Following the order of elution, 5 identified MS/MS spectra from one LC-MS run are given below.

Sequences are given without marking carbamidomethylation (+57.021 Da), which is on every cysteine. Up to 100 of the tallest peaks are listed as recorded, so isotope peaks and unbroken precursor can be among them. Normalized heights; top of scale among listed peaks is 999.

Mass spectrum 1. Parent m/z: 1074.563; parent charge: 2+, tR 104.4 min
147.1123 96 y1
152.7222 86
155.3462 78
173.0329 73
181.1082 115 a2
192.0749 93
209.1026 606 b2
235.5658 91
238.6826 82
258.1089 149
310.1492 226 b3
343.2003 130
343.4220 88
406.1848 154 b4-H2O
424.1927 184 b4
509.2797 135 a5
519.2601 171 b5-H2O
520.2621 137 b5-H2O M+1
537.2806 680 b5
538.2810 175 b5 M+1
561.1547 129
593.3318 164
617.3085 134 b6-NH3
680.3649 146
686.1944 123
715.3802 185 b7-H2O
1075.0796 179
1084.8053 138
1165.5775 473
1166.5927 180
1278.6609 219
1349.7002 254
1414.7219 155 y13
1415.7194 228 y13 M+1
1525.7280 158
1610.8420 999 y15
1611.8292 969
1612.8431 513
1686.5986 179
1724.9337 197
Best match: AHTNLPVAAYNVSGEYSLIK with an M+1 precursor
Estimated probability: 0.90
Alternatives: none

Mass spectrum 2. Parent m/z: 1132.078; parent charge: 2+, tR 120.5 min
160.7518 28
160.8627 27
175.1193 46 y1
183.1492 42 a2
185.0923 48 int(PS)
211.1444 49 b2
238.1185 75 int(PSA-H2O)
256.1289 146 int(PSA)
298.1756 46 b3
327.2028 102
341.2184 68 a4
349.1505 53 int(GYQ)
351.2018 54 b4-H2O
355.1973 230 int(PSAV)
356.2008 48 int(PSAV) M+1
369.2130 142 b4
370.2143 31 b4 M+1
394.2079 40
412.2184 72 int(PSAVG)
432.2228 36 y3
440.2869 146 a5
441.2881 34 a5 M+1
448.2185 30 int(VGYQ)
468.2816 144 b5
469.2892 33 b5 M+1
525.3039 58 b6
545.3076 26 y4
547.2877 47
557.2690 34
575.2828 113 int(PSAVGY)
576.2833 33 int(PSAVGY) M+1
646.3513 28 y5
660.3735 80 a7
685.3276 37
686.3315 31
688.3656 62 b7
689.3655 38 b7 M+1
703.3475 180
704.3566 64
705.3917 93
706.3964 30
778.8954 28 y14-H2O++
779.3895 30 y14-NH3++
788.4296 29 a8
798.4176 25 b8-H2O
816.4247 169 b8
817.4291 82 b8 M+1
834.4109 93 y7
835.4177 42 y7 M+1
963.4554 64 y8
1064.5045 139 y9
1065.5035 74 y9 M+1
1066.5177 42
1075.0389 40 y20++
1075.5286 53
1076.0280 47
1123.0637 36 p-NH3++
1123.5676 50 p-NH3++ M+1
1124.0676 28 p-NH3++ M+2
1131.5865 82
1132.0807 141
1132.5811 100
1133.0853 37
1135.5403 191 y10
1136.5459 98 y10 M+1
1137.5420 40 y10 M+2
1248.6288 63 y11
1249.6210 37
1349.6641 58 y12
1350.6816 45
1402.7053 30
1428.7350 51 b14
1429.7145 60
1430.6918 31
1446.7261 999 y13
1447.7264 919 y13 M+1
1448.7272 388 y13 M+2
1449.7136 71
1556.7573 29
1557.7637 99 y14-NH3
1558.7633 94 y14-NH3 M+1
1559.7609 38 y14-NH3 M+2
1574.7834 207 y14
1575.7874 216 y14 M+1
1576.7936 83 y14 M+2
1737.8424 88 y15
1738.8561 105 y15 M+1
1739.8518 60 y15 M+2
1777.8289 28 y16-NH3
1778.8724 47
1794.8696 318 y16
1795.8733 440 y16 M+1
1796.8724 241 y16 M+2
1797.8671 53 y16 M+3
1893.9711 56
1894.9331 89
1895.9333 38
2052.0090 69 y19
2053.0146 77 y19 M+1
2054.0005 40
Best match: IPSAVGYQPTLATEMGTLQER with an M+1 precursor
Estimated probability: 0.99
Alternatives: none

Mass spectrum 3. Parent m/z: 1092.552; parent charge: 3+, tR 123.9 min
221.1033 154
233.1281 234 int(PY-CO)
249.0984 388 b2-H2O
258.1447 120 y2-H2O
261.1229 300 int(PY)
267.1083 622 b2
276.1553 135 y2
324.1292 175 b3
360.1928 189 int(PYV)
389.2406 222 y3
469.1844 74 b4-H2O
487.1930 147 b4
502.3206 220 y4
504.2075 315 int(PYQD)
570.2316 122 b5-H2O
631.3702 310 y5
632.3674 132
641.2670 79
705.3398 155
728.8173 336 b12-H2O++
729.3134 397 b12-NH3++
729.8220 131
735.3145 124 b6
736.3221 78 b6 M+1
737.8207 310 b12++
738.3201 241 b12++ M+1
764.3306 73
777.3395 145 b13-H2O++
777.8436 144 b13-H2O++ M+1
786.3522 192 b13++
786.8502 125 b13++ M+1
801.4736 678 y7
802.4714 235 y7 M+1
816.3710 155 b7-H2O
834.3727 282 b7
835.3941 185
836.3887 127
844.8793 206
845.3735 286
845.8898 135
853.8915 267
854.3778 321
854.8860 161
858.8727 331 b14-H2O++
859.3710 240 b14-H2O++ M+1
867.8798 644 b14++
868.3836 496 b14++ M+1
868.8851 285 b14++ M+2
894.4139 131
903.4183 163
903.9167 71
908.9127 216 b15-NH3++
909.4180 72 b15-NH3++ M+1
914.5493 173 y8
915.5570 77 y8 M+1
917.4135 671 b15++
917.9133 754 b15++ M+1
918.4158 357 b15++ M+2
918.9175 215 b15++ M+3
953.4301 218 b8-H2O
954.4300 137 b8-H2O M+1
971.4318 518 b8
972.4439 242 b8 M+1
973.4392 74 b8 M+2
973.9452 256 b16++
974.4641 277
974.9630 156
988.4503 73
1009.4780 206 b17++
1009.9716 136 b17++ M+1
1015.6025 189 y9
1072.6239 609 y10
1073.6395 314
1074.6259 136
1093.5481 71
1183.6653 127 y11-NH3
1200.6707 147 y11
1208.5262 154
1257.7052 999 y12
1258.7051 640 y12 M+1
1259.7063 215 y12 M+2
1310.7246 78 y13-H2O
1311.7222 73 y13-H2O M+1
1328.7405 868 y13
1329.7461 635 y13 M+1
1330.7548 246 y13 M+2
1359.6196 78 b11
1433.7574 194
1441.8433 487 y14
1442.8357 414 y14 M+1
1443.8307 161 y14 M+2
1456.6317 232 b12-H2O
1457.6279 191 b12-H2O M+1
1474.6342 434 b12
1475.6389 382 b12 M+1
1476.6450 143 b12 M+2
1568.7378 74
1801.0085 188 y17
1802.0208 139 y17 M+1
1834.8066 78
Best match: EHGYTFVHPYQDPYVIAGQGTIGIEILEK with an M+1 precursor
Estimated probability: 0.99
Alternatives: none

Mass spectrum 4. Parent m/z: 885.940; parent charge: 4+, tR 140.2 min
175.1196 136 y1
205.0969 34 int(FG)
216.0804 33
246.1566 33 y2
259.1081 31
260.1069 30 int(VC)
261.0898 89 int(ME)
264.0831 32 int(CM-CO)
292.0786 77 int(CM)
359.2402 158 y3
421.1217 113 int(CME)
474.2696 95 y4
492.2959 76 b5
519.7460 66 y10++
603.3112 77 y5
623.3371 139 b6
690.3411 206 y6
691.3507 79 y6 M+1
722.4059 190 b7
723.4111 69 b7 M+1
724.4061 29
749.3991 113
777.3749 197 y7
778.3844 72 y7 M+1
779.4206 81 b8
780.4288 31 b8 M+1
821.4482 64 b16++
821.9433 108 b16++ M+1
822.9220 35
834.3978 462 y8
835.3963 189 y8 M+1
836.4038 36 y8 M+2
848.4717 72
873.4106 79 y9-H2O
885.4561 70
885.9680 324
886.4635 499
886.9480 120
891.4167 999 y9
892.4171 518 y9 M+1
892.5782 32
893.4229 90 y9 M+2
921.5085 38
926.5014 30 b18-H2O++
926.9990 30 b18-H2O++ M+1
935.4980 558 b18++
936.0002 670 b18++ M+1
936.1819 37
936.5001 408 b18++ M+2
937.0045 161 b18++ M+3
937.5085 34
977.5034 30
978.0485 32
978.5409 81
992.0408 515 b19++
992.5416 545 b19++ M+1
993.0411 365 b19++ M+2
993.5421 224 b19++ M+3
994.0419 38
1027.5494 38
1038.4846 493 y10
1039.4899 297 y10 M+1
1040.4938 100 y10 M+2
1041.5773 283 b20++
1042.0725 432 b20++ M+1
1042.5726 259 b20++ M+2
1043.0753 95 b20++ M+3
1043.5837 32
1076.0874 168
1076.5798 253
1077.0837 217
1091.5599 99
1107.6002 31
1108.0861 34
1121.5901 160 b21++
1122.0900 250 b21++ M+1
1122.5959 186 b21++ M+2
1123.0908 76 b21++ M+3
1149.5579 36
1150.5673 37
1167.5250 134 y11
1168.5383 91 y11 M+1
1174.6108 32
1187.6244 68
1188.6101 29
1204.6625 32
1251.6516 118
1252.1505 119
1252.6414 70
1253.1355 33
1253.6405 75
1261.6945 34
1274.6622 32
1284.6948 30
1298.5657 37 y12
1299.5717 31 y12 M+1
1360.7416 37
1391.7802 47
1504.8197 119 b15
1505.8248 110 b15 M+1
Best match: ILGAHMVGPSVSELIHEVIVCMEFGGSSEDLAR with an M+1 precursor
Estimated probability: 0.99
Alternatives: none

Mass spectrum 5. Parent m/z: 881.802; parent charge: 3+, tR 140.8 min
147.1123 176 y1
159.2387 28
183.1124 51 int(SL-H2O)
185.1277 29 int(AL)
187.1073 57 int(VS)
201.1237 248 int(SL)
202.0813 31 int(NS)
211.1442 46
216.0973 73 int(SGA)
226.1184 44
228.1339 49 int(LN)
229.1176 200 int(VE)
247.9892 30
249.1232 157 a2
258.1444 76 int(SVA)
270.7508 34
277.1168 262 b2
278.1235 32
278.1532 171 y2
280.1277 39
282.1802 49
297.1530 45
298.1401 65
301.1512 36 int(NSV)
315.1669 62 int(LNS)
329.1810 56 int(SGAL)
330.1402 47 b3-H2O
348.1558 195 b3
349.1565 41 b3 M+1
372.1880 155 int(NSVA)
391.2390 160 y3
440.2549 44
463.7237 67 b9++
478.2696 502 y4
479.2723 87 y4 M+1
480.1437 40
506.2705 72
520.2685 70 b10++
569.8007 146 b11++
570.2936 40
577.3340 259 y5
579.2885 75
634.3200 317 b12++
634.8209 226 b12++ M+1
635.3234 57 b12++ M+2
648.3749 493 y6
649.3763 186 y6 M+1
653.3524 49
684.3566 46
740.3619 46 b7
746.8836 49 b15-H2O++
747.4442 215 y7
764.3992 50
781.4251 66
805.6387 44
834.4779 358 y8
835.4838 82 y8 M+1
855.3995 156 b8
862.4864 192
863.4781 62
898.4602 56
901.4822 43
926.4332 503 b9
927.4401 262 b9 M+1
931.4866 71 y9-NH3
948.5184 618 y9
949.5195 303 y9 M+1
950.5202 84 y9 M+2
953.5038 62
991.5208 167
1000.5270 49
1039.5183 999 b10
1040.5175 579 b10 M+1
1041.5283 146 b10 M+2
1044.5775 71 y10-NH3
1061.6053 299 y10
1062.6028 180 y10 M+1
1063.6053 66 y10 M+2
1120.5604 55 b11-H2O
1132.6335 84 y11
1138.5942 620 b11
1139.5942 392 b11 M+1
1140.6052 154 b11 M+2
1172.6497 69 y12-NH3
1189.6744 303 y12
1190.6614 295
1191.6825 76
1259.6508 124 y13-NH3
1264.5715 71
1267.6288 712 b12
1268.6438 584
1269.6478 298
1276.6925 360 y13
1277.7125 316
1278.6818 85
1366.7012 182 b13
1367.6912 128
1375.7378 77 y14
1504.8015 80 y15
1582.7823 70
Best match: FEALAAHDALVEVSGALNSVAVSLMK with an M+1 precursor
Estimated probability: 0.99
Alternatives: none

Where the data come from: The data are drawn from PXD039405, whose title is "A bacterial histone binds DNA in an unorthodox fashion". Sample conditions: organism: Bdellovibrio bacteriovorus; material: cells; extract: whole cell extract; method: Q Exactive, HCD, 120 min gradient. Proteolysis: trypsin. Peptide fragmentation: HCD.